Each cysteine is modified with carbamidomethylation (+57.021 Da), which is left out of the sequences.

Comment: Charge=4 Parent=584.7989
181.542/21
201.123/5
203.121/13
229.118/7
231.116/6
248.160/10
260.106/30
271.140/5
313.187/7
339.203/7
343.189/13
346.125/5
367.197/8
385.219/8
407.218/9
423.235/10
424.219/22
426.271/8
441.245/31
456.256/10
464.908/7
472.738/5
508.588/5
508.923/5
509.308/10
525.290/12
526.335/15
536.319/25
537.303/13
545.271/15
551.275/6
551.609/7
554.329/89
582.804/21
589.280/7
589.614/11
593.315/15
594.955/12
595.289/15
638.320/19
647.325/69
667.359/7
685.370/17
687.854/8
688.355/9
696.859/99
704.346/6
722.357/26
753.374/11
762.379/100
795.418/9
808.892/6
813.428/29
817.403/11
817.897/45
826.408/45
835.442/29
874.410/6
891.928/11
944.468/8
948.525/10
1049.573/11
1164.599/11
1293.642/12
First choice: QAALGIMQMVEDTLIEHAHTK - almost certain, 99%
Backbone bonds with an ion: 16 of 20
Neutral mass: 2335.166 Da
Peak assignments: [(248.160, "y2"), (385.219, "y3"), (456.256, "y4"), (593.315, "y5"), (722.357, "y6"), (835.442, "y7"), (948.525, "y8"), (1049.573, "y9"), (525.290, "y9 2+"), (1164.599, "y10"), (582.804, "y10 2+"), (1293.642, "y11"), (647.325, "y11 2+"), (696.859, "y12 2+"), (464.908, "y12 3+"), (762.379, "y13 2+"), (508.588, "y13 3+"), (826.408, "y14 2+"), (551.275, "y14 3+"), (891.928, "y15 2+"), (594.955, "y15 3+"), (271.140, "b3"), (441.245, "b5"), (554.329, "b6"), (685.370, "b7"), (813.428, "b8"), (944.468, "b9"), (704.346, "y6-H2O"), (638.320, "y11-H2O 2+"), (687.854, "y12-H2O 2+"), (753.374, "y13-H2O 2+"), (817.403, "y14-H2O 2+"), (817.897, "y14-NH3 2+"), (367.197, "b4-NH3"), (423.235, "b5-H2O"), (424.219, "b5-NH3"), (536.319, "b6-H2O"), (537.303, "b6-NH3"), (667.359, "b7-H2O"), (795.418, "b8-H2O"), (526.335, "a6"), (201.123, "int VE-CO"), (203.121, "int MV-CO"), (229.118, "int VE"), (231.116, "int MV"), (260.106, "int MQ"), (313.187, "int AALG"), (346.125, "int EDT"), (508.923, "y13 3+ iso1"), (551.609, "y14 3+ iso1"), (595.289, "y15 3+ iso1"), (688.355, "y12-H2O 2+ iso1")]

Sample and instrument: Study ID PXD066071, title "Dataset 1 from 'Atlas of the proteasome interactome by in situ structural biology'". The sample was sourced from Homo sapiens. The sample: treatment: in situ SDA crosslinking with UV; fraction: SEC fraction 6. The digestion used trypsin. The instrument in this experiment was Orbitrap Eclipse.